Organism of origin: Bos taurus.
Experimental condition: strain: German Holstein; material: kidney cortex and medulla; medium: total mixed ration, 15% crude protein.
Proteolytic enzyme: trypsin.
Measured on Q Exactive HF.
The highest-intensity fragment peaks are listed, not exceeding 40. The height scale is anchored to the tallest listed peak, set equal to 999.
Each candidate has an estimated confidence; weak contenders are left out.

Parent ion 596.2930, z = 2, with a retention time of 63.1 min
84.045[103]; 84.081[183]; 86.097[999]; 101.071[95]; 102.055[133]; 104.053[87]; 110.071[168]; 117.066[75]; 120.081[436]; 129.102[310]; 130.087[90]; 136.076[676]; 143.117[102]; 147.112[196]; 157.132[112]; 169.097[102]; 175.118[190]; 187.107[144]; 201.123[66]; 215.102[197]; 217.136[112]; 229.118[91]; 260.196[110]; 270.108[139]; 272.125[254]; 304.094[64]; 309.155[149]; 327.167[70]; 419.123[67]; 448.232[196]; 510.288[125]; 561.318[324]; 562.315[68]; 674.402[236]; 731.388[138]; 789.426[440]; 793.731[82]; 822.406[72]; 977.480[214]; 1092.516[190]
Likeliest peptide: VDGMDILC(+71.04)VR 90%
Mods: propionamide on C8
Formula: C49H86N14O16S2
Explained intensity: 49%
Cleavages seen: 8 of 9
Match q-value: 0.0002
Peak labels: 86.097 imm(L/I), 104.053 imm(M), 175.118 y1, 187.107 a2, 201.123 internal-DI-28, 215.102 b2, 229.118 internal-DI, 272.125 b3, 304.094 internal-DGM, 419.123 internal-DGMD, 448.232 y3, 561.318 y4, 674.402 y5, 789.426 y6, 977.480 y8, 1092.516 y9